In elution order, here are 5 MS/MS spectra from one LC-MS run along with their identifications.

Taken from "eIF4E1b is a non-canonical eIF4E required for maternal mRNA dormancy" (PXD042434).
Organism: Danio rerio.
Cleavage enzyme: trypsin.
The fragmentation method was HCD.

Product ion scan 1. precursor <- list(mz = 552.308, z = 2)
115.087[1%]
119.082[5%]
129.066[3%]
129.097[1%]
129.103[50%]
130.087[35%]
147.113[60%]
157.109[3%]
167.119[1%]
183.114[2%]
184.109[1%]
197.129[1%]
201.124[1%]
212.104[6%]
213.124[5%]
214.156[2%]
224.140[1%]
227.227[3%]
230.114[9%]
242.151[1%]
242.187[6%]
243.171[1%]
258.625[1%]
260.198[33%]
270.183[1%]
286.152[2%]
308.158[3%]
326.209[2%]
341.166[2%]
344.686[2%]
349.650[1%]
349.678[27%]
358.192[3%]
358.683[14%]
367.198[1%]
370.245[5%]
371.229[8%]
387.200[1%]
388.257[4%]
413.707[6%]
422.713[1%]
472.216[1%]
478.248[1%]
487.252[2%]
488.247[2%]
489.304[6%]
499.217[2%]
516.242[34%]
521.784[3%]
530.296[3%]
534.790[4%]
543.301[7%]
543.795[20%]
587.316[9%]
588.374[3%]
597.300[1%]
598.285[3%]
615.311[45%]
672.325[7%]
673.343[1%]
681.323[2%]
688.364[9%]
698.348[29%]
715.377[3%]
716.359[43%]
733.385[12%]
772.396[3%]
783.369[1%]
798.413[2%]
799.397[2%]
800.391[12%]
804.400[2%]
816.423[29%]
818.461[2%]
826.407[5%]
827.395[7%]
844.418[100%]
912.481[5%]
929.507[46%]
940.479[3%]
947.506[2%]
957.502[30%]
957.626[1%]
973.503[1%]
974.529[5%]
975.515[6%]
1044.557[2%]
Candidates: {"RETEVTQLK": "confident, 99%"}
Molecular formula: C46H82N14O17
Calculated mass: 1102.5982 Da
Ion assignments: y1-18 = 129.103, y1-17 = 130.087, y1 = 147.113, int VT-18 = 183.114, int VT = 201.124, int TQ-18 = 212.104, int QL-28 = 214.156, int TQ = 230.114, int QL = 242.151, y2-18 = 242.187, y2-17 = 243.171, b4(2+) = 258.625, y2 = 260.198, b2 = 286.152, b5(2+) = 308.158, b6-18(2+) = 349.678, b6(2+) = 358.683, y3-18 = 370.245, y3-17 = 371.229, b3 = 387.200, y3 = 388.257, b7-18(2+) = 413.707, b7(2+) = 422.713, a4 = 488.247, y4 = 489.304, b4-17 = 499.217, b4 = 516.242, precursor-18(2+) = 543.301, precursor-17(2+) = 543.795, a5 = 587.316, y5 = 588.374, b5-18 = 597.300, b5-17 = 598.285, b5 = 615.311, a6 = 688.364, b6-18 = 698.348, b6 = 716.359, a7 = 816.423, y7 = 818.461, b7-18 = 826.407, b7-17 = 827.395, b7 = 844.418, a8 = 929.507, b8-17 = 940.479, y8 = 947.506, b8 = 957.502

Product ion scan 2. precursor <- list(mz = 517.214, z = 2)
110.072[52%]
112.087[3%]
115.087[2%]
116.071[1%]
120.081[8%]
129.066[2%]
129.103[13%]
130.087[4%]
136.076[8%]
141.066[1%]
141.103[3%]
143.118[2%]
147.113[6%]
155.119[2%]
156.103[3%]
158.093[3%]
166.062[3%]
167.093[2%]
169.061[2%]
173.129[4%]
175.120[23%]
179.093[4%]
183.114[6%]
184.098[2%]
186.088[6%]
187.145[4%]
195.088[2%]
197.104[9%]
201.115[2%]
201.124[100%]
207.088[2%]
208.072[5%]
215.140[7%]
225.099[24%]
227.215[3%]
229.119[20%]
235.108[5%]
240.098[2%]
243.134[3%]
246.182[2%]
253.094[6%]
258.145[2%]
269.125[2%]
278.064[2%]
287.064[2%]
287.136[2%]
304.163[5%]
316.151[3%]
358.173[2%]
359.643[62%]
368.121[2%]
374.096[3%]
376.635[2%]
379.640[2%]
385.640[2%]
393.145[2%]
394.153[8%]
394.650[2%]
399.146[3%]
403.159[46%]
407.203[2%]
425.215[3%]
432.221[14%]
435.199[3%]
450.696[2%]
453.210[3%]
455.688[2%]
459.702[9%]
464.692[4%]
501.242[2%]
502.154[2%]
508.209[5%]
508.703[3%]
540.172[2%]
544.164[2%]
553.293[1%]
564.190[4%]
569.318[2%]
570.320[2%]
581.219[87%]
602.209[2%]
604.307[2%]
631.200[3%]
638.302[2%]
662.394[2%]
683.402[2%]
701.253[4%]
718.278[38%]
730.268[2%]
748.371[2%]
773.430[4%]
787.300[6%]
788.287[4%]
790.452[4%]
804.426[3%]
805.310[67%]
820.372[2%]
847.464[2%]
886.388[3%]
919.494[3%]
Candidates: {"DLSHC[+45.9877]QER": "probable, 90%"}
Ion assignments: imm H = 110.072, imm R-17 = 112.087, y1-17 = 158.093, y1 = 175.120, int SH-28 = 197.104, a2 = 201.124, int SH-18 = 207.088, int SH = 225.099, b2 = 229.119, int C[+45.9877]Q = 278.064, int HC[+45.9877] = 287.064, y2-17 = 287.136, y2 = 304.163, b3 = 316.151, y5(2+) = 359.643, int SHC[+45.9877] = 374.096, y6-18(2+) = 394.153, y6-17(2+) = 394.650, y6(2+) = 403.159, a4 = 425.215, y3 = 432.221, b4-18 = 435.199, y7-18(2+) = 450.696, b4 = 453.210, y7(2+) = 459.702, int SHC[+45.9877]Q = 502.154, precursor-18(2+) = 508.209, precursor-17(2+) = 508.703, int HC[+45.9877]QE = 544.164, y4-17 = 564.190, y4 = 581.219, b5 = 602.209, y5-17 = 701.253, y5 = 718.278, b6 = 730.268, y6-18 = 787.300, y6-17 = 788.287, y6 = 805.310

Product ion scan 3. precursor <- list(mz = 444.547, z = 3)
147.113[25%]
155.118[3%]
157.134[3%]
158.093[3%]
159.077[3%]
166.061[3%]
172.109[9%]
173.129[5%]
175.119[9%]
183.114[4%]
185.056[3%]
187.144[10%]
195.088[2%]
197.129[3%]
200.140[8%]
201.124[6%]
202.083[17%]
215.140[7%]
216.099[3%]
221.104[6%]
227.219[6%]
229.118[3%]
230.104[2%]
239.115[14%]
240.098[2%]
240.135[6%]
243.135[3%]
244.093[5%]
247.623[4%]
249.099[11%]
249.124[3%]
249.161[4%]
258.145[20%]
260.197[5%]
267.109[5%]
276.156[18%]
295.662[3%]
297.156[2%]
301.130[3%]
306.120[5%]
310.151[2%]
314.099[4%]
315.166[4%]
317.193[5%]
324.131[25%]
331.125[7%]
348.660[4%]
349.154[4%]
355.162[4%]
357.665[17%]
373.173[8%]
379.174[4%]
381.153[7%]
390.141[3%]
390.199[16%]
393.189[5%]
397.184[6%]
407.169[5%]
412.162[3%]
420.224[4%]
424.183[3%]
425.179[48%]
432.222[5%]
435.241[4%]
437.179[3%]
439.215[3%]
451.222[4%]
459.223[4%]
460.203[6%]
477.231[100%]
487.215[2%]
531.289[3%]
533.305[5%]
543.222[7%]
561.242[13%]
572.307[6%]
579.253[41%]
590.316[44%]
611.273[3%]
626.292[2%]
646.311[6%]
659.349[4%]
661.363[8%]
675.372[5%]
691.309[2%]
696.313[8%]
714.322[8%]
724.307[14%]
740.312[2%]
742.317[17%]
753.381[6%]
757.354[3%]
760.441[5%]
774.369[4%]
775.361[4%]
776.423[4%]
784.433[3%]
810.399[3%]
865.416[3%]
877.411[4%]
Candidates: {"DAHTPGYLSNEK": "confident, 99%"}
Molecular formula: C57H86N16O21
Calculated mass: 1330.6153 Da
Ion assignments: y1 = 147.113, a2 = 159.077, int LS-28 = 173.129, int LS-18 = 183.114, int LS = 201.124, int SN = 202.083, int NE-28 = 216.099, int HT-18 = 221.104, int HT = 239.115, int NE = 244.093, y2-18 = 258.145, y2 = 276.156, y5(2+) = 295.662, int LSN-18 = 297.156, b3-18 = 306.120, int AHT = 310.151, int LSN = 315.166, b3 = 324.131, int SNE = 331.125, y3-17 = 373.173, y3 = 390.199, int HTPG = 393.189, a4 = 397.184, b4-18 = 407.169, b4 = 425.179, y4-18 = 459.223, y4-17 = 460.203, y4 = 477.231, b6-18 = 561.242, y5-18 = 572.307, b6 = 579.253, y5 = 590.316, a7 = 714.322, b7-18 = 724.307, b7 = 742.317, y6 = 753.381, y7 = 810.399

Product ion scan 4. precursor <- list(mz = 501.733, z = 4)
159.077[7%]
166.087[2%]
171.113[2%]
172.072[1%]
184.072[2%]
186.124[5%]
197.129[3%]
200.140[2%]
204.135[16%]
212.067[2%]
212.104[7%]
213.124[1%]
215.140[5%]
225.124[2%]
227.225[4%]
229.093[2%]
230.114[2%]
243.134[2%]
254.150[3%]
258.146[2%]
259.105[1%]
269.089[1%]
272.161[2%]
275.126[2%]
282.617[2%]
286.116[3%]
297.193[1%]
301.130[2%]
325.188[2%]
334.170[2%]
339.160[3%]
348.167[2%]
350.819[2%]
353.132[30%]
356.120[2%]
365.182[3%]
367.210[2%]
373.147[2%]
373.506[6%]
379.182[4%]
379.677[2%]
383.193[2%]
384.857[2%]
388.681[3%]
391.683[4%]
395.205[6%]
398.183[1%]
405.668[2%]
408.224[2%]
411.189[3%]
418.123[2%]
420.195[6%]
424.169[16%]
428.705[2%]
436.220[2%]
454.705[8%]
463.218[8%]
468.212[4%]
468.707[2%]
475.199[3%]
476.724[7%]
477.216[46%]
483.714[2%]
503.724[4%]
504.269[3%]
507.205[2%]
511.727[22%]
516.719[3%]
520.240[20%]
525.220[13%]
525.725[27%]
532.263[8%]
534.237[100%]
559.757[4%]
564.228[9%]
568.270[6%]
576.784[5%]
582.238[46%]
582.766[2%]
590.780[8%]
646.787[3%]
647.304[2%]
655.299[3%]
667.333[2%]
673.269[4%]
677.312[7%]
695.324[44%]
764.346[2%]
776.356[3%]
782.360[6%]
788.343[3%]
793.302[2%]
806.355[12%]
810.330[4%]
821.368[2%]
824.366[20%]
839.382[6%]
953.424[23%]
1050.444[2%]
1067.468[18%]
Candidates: {"TGVHHYSGNNIELGTAC[+45.9877]GK": "probable, 90%"}
Ion assignments: b2 = 159.077, int LG = 171.113, int GN = 172.072, y2-18 = 186.124, y2 = 204.135, int GTA-18 = 212.104, int IE-28 = 215.140, int IE-18 = 225.124, int NN = 229.093, int GTA = 230.114, int IE = 243.134, int LGT-18 = 254.150, b3 = 258.146, int SGN = 259.105, int LGT = 272.161, int HH = 275.126, y6-18(2+) = 282.617, int GNN = 286.116, int HY = 301.130, b6-18(2+) = 339.160, b6(2+) = 348.167, y3 = 353.132, a4 = 367.210, int SGNN = 373.147, b7(2+) = 391.683, b4 = 395.205, b8-18(2+) = 411.189, b8(2+) = 420.195, y4 = 424.169, b9-18(2+) = 468.212, b9-17(2+) = 468.707, b9(2+) = 477.216, a5 = 504.269, y5-18 = 507.205, y5 = 525.220, b10-17(2+) = 525.725, b5 = 532.263, b10(2+) = 534.237, y6-18 = 564.228, y6 = 582.238, b11(2+) = 590.780, b12-17(2+) = 646.787, b12(2+) = 655.299, a6 = 667.333, b6-18 = 677.312, b6 = 695.324, b7-18 = 764.346, b7 = 782.360, y8-18 = 806.355, b8-18 = 821.368, y8 = 824.366, b8 = 839.382, b9 = 953.424, b10-17 = 1050.444, b10 = 1067.468

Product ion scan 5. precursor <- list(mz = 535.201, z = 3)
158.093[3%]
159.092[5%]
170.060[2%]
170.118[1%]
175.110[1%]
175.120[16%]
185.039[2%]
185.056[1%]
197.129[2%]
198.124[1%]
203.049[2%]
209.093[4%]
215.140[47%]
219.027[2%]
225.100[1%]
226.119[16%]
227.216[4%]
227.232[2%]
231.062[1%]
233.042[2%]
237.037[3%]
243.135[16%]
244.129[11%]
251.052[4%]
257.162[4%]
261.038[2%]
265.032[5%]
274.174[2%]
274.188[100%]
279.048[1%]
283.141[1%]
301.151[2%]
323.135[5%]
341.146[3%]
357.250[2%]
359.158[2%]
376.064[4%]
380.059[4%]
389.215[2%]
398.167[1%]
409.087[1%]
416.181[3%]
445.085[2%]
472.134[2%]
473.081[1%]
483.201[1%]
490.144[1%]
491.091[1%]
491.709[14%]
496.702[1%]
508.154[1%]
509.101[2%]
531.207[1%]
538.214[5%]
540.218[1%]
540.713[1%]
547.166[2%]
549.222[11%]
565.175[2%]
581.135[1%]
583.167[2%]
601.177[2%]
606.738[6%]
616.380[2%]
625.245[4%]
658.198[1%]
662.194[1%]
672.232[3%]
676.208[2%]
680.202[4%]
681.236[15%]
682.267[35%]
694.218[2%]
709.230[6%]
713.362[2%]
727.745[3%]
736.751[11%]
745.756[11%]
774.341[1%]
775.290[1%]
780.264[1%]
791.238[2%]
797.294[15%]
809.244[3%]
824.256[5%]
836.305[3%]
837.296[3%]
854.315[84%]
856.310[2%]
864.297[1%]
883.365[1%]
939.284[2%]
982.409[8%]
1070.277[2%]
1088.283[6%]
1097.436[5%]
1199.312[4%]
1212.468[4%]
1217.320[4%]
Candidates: {"IEC[+45.9877]DDKGDGSC[+45.9877]DVR": "probable, 90%"}
Ion assignments: y1-17 = 158.093, y1 = 175.120, a2 = 215.140, int SC[+45.9877]-18 = 219.027, int DD = 231.062, int SC[+45.9877] = 237.037, b2 = 243.135, int DK = 244.129, int EC[+45.9877]-28 = 251.052, y2-17 = 257.162, int EC[+45.9877]-18 = 261.038, int C[+45.9877]D = 265.032, y2 = 274.188, int EC[+45.9877] = 279.048, int DKG = 301.151, int DDK = 359.158, int C[+45.9877]DD = 380.059, y3 = 389.215, int DGSC[+45.9877] = 409.087, int DDKG = 416.181, y9-17(2+) = 483.201, y9(2+) = 491.709, int C[+45.9877]DDK = 508.154, int EC[+45.9877]DD = 509.101, y4 = 538.214, y10-18(2+) = 540.218, y10-17(2+) = 540.713, y10(2+) = 549.222, y11(2+) = 606.738, y5 = 625.245, y12-18(2+) = 672.232, y12(2+) = 681.236, y6 = 682.267, y13-18(2+) = 736.751, y13(2+) = 745.756, y7-17 = 780.264, y7 = 797.294, y8-18 = 836.305, y8-17 = 837.296, y8 = 854.315, y9 = 982.409, y10 = 1097.436, y11 = 1212.468